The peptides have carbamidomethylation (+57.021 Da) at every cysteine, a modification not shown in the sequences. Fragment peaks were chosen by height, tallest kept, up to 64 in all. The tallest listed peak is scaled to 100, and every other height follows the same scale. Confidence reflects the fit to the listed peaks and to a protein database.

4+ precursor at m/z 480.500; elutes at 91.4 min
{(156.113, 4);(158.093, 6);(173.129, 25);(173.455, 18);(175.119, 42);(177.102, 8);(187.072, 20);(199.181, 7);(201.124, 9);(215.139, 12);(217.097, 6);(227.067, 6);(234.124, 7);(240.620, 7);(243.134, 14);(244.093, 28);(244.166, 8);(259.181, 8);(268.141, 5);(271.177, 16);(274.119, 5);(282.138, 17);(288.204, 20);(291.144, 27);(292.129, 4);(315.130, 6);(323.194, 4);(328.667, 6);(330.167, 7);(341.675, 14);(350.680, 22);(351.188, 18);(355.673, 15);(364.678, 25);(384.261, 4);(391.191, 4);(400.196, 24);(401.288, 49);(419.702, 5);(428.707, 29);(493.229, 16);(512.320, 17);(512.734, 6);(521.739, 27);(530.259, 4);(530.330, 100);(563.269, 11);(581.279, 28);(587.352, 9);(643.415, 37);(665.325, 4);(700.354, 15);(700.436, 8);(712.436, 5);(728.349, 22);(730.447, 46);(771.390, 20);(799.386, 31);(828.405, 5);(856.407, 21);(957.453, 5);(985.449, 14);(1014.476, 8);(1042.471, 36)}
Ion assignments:
y1 +R	175.12
y2 +I	288.20
y3 +L	401.29
y4 +E	530.33
y5 +L	643.42
y6 +S	730.45
b3 +RGH	351.19
b4++ +E	240.62
b5 +T	581.28
b5++	291.14
b6 +F	728.35
b6++	364.68
b7 +A	799.39
b7++	400.20
b8 +G	856.41
b8++	428.71
b9 +E	985.45
b9++	493.23
b10 +G	1042.47
b10++	521.74
y1-NH3	158.09
y2-NH3	271.18
y3-NH3	384.26
y4-H2O	512.32
y6-H2O	712.44
b5-H2O	563.27
b5-H2O++	282.14
b6-H2O++	355.67
b7-H2O++	391.19
b8-H2O++	419.70
b10-H2O++	512.73
a3	323.19
a6	700.35
a7	771.39
a9	957.45
a10	1014.48
int SL-CO	173.13
int GE	187.07
int SL	201.12
int LE-CO	215.14
int LE	243.13
int GEG	244.09
int GFS-H2O	274.12
int GFS	292.13
int AGEG	315.13
int SLE	330.17
Peptide: RGHETFAGEGFSLELIR - tentative, 50%; or RGHETFAGEGFSIELIR - tentative, 50%
I/L variants: identical fragment masses.

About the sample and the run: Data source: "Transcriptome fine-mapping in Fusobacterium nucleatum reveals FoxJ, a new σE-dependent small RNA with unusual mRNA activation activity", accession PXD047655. The sample analysed here came from Fusobacterium nucleatum subsp. nucleatum ATCC 23726. Conditions of this sample: strain: ATCC 23726; material: cells; genome: NZ_CP028109.1. The protease used was trypsin. The peptide ions were fragmented by HCD; the mass spectrometer was Orbitrap Fusion.